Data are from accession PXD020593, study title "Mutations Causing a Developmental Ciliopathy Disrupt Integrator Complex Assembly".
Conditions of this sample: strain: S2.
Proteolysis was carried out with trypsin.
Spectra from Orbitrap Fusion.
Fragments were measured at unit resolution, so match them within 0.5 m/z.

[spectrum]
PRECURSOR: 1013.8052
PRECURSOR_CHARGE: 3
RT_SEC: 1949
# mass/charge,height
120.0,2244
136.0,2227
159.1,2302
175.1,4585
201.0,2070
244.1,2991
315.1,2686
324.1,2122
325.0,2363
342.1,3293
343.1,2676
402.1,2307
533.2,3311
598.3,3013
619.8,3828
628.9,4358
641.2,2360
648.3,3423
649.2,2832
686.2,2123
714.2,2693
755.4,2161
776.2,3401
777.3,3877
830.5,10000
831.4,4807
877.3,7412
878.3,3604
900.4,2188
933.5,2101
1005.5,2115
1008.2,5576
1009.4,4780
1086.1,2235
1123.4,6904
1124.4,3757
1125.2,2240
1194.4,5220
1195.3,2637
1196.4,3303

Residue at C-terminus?
R (arginine).

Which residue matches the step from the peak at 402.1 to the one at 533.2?
The gap is 131.1, which matches methionine (M), residue mass 131.0.

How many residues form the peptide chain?
Its length is 27 residues.

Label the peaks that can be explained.
120.0 (imm. F); 175.1 (y1); 324.1 (b3); 325.0 (y5^2+); 402.1 (y3); 533.2 (y4); 648.3 (y5); 686.2 (a6); 714.2 (b6); 776.2 (y6); 830.5 (b15^2+); 877.3 (y7); 878.3 (y7 M+1); 1123.4 (y9); 1124.4 (y9 M+1); 1194.4 (y10); 1195.3 (y10 M+1); 1196.4 (b22^2+)

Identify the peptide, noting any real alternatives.
(pyro)-QLVENFDKDTTLSNASVADMTQDMQVR (0.99)

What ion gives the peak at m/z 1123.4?
Peak m/z 1123.4 -> y9: the last 9 residues (DMTQDMQVR), charge 1+.

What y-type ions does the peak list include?
y1, y3, y4, y5, y6, y7, y9 and y10.